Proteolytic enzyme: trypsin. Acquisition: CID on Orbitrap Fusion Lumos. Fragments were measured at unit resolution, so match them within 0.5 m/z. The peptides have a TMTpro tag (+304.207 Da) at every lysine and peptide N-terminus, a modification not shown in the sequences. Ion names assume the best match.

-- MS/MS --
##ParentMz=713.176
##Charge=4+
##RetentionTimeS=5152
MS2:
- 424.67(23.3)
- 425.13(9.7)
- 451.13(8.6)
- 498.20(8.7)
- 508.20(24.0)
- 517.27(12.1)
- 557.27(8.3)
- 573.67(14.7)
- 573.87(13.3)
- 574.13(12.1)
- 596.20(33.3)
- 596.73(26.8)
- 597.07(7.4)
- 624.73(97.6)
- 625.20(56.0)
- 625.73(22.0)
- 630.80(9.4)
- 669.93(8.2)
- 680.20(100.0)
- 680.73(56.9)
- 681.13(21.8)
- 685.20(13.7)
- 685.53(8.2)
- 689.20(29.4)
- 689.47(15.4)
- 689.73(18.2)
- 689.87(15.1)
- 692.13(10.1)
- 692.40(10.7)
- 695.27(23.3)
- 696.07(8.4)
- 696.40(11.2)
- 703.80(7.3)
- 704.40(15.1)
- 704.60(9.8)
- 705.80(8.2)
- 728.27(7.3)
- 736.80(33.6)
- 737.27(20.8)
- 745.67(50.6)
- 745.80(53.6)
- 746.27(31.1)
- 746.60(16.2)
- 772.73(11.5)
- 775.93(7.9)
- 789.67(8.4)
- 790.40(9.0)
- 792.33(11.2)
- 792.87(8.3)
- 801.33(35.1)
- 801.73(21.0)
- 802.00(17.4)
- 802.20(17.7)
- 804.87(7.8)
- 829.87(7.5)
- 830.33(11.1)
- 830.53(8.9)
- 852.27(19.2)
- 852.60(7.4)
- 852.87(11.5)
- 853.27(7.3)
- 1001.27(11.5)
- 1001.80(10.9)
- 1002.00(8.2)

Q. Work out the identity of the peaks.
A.
b11^2	680.20
y9^2	625.20
y11^2	745.80
b13^2	801.33
b12^2	736.80
b17^2	1001.80
y4	692.40
y1	451.13
b14^2	829.87
y13^2	852.60

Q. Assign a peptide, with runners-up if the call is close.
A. ASAISVTVLNVIEGPVFRPGSK
Probability: 0.99

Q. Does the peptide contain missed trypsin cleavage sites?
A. Missed sites: 0.